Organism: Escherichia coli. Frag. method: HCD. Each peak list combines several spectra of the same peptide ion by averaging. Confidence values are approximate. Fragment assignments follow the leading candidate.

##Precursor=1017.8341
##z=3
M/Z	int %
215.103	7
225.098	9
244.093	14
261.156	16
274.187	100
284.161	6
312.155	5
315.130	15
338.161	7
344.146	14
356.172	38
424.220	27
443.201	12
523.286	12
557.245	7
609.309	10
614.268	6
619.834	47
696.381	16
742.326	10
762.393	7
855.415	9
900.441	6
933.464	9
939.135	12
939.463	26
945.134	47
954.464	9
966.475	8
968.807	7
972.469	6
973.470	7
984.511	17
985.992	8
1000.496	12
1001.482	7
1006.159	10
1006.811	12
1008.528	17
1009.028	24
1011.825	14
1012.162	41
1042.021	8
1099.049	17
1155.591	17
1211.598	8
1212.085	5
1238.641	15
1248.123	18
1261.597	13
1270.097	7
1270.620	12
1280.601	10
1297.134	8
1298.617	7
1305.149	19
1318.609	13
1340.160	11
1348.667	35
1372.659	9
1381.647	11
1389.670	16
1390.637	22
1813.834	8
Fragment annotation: y2 = 274.187, y6 = 696.381, y11 = 1238.641, y11++ = 619.834, y14++ = 762.393, y18++ = 984.511, y19++ = 1042.021, y20++ = 1099.049, y21++ = 1155.591, y23++ = 1248.123, y24++ = 1305.149, y25++ = 1348.667, y26+++ = 945.134, y27+++ = 968.807, b3 = 356.172, b4 = 443.201, b5 = 557.245, b6 = 614.268, b7 = 742.326, b8 = 855.415, b12 = 1298.617, b17 = 1813.834, b26++ = 1389.670, y25-NH3++ = 1340.160, b3-H2O = 338.161, b12-H2O = 1280.601, b13-H2O = 1381.647, a12 = 1270.620, parent-H2O+++ = 1011.825, parent-NH3+++ = 1012.162, int(DV) = 215.103, int(HS) = 225.098, int(ADG) = 244.093
Top hit: FAHSNGQLNDTLTEVADGTLRDLGHDVR (good, 90%)
Modifications: none; Elemental formula: C128H203N41O46; Intensity explained: 63%; Cleavages seen: 15 of 27; Protein match: NADPH:quinone oxidoreductase MdaB (mdaB, P0AEY5); Location: 13-40; Residues the ladder does not order: T11-L12, T13-E14, V15-D17, G18-D22, L23-D26, V27-R28